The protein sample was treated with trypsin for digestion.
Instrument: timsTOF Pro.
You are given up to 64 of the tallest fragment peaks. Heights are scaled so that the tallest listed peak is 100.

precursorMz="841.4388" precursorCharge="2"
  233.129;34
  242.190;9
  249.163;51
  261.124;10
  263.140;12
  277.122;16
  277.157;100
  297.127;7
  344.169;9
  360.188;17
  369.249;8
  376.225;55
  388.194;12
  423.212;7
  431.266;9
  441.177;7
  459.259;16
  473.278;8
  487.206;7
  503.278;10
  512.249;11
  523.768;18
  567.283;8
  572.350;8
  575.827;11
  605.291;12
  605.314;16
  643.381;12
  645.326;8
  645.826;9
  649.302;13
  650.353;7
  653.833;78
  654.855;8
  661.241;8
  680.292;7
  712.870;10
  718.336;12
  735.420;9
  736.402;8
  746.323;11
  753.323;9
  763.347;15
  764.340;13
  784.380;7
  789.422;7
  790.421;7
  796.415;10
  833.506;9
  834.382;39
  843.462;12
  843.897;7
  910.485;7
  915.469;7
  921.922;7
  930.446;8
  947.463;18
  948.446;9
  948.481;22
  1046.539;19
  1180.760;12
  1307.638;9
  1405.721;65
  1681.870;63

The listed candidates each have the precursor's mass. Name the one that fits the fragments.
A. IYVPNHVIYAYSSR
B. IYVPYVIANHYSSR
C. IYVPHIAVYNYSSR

B. Matched fragment ions of the b and y series: 7 for A, 14 for B and 7 for C.

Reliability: 99%
Ion assignments: 512.249 [y4] | 649.302 [y5] | 763.347 [y6] | 834.382 [y7] | 947.463 [y8] | 1046.539 [y9] | 523.768 [y9^2] | 605.314 [y10^2] | 653.833 [y11^2] | 1405.721 [y12] | 277.157 [b2] | 376.225 [b3] | 473.278 [b4] | 735.420 [b6] | 746.323 [y6-NH3] | 930.446 [y8-NH3] | 645.326 [y11-NH3^2] | 249.163 [a2] | 1681.870 [parent] | 233.129 [internal PY-CO] | 261.124 [internal PY] | 263.140 [internal YV] | 459.259 [internal VPYV] | 645.826 [y11-NH3^2 isotope]